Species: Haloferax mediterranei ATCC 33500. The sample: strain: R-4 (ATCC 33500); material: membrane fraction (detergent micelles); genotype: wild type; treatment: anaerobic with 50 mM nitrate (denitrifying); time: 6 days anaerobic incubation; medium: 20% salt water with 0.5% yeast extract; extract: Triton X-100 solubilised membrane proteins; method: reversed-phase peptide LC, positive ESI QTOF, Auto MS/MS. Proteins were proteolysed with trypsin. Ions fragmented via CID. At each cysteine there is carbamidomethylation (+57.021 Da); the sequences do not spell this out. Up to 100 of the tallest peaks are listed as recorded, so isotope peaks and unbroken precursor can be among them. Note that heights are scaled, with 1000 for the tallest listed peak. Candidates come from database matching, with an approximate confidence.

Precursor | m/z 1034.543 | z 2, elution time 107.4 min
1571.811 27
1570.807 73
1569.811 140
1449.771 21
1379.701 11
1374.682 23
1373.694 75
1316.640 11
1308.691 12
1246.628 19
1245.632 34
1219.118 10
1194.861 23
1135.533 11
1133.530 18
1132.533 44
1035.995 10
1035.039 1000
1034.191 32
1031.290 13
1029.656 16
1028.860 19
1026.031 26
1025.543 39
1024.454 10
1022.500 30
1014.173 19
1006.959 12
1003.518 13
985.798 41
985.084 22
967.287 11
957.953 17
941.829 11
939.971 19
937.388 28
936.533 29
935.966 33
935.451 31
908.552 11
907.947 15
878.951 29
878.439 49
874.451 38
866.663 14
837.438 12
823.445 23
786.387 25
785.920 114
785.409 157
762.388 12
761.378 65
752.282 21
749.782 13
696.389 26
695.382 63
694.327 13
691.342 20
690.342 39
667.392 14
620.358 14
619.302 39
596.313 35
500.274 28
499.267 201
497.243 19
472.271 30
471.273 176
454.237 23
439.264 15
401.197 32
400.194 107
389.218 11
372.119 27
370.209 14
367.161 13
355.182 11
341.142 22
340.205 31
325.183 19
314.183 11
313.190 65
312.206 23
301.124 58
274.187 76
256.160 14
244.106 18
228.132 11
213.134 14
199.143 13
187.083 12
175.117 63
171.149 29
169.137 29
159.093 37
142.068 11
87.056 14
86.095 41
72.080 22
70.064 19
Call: VVGGWPVGAIEELAATEDVR
Match probability: 99%
Elemental formula: C92H146N24O30 | Matched intensity: 47% | Cleavages seen: 15 of 19 | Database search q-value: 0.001 | From protein: C4-dicarboxylate ABC transporter substrate-binding protein (imp, I3R8S8) | Measured neutral mass: 2067.071 Da | Residues whose order the peaks leave open: G8-A9, T16-E17
Peak identities: 499.267 b5 | 471.273 a5 | 785.409 y15²⁺ | 1569.811 y15 | 274.187 y2 | 1373.694 y13 | 1570.807 y15+i | 761.378 y7 | 313.190 b4 | 175.117 y1 | 695.382 b7 | 878.439 y16²⁺ | 1132.533 y10 | 86.095 immonium L/I | 619.302 y5 | 1025.543 prec-H2O²⁺ | 690.342 y6 | 874.451 y8 | 159.093 immonium W | 596.313 b6 | 1245.632 y11 | 935.451 y18²⁺ | 936.533 b10 | 171.149 a2 | 500.274 b5+i | 1571.811 y15+2i | 1026.031 prec-NH3²⁺ | 696.389 b7+i | 823.445 b9 | 72.080 immonium V | 1449.771 b15 | 691.342 y6+i | 70.064 immonium P | 1246.628 y11+i | 244.106 int(GW) | 1133.530 y10+i | 667.392 a7 | 1003.518 y9 | 199.143 b2 | 762.388 y7+i | 389.218 y3 | 228.132 int(VGA)